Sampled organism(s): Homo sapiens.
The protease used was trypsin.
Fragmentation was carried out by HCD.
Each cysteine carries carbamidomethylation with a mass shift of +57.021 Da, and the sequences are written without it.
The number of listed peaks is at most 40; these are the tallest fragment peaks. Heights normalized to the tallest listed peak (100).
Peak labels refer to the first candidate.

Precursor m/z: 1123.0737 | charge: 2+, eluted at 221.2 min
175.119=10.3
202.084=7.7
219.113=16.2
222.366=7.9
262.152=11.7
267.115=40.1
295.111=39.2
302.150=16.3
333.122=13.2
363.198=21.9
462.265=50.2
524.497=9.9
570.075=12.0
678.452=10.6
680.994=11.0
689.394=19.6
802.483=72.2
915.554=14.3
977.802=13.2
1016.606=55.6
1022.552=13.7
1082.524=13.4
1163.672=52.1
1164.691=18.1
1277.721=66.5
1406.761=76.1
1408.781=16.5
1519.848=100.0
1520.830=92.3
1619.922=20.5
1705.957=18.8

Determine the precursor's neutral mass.
First m/z − 1.00728, then × 2: 2244.133 Da.

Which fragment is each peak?
y1	175.119
y2	262.152
y3	363.198
y4	462.265
y6	689.394
y7	802.483
y8	915.554
y9	1016.606
y10	1163.672
y11	1277.721
y12	1406.761
y13	1519.848
y15	1705.957
b2	295.111
a2	267.115
internal NS	202.084
internal MNS	333.122

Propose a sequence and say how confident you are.
1. YMMNSVLENFTILQVVTSR (0.99)

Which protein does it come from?
Transcriptional enhancer factor TEF-5 (TEAD3, Q99594), residues 385 to 403.